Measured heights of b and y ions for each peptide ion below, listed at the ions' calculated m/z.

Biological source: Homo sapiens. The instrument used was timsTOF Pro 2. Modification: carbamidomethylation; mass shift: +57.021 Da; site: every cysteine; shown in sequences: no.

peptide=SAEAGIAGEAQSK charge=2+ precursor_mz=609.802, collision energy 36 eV
#1 288.119 93 <b(3)>
#2 362.203 98 <y(3)>
#3 416.178 100 <b(5)>
#4 562.283 32 <y(5)>
#5 619.305 51 <y(6)>
#6 657.320 57 <b(8)>
#7 690.342 52 <y(7)>
#8 803.426 43 <y(8)>
#9 860.447 51 <y(9)>
#10 931.484 59 <y(10)>
#11 1060.527 57 <y(11)>
#12 1072.491 57 <b(12)>

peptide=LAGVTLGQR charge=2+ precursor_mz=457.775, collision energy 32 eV
#1 242.150 61 <b(3)>
#2 360.199 49 <y(3)>
#3 473.283 100 <y(4)>
#4 574.331 62 <y(5)>
#5 673.399 40 <y(6)>
#6 730.421 67 <y(7)>
#7 801.458 76 <y(8)>

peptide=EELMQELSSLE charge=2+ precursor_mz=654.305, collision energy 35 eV
#1 259.092 60 <b(2)>
#2 261.145 61 <y(2)>
#3 348.177 74 <y(3)>
#4 372.177 50 <b(3)>
#5 435.209 43 <y(4)>
#6 548.293 44 <y(5)>
#7 631.276 47 <b(5)>
#8 677.335 45 <y(6)>
#9 760.318 100 <b(6)>
#10 805.394 54 <y(7)>
#11 873.402 42 <b(7)>
#12 960.434 37 <b(8)>

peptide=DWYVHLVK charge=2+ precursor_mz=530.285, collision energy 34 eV
#1 302.114 71 <b(2)>
#2 359.265 66 <y(3)>
#3 496.324 80 <y(4)>
#4 595.393 100 <y(5)>
#5 701.304 42 <b(5)>
#6 758.456 54 <y(6)>
#7 814.388 34 <b(6)>

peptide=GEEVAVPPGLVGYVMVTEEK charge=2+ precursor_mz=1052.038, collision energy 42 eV
#1 316.114 44 <b(3)>
#2 415.182 100 <b(4)>
#3 486.219 65 <b(5)>
#4 506.246 80 <y(4)>
#5 585.288 94 <b(6)>
#6 682.341 9 <b(7)>
#7 1048.567 20 <b(11)>
#8 1055.508 39 <y(9)>
#9 1421.734 39 <y(13)>
#10 1518.787 49 <y(14)>